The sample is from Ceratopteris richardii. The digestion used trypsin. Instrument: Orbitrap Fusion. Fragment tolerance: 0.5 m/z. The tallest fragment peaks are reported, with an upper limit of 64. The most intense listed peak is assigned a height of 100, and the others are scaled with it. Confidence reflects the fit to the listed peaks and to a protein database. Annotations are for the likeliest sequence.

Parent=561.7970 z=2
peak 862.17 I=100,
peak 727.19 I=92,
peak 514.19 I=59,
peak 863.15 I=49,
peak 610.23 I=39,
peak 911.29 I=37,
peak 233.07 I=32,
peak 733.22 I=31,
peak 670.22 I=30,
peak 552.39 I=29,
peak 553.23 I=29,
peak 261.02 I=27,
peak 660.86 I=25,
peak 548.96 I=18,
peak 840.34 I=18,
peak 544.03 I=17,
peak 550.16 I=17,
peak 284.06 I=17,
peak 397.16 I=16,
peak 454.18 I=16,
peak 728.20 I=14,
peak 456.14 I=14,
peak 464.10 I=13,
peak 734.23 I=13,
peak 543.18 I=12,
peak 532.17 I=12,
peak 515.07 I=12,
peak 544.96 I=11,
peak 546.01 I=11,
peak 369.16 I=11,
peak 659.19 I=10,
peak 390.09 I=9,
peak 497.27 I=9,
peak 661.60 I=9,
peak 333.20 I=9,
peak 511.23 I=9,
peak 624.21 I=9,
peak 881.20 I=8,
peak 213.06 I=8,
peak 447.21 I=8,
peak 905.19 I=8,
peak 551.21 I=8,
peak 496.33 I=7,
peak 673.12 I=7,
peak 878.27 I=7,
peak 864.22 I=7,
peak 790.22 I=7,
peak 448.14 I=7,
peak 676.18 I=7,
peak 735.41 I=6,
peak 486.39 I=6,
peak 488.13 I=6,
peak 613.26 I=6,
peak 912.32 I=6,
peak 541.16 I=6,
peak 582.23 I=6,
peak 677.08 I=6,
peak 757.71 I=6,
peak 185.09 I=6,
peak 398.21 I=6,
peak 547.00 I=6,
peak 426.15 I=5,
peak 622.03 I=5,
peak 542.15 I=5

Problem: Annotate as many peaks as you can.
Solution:
333.20 y3
464.10 y4
676.18 y6
733.22 y7
862.17 y8
488.13 y9++
261.02 b2
390.09 b3
659.19 b6
790.22 b7
905.19 b8
233.07 a2
734.23 y7 13C
863.15 y8 13C

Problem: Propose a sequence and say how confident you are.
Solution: FIEGLVMDAK [99%]

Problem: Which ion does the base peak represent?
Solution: m/z 862.17 is y8: the last 8 residues (EGLVMDAK), charge 1+.

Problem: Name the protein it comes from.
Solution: NADP-dependent glyceraldehyde-3-phosphate dehydrogenase (KP509_10G088600, A0A8T2U1G0), residues 347 to 356 (shared; other genes: 1).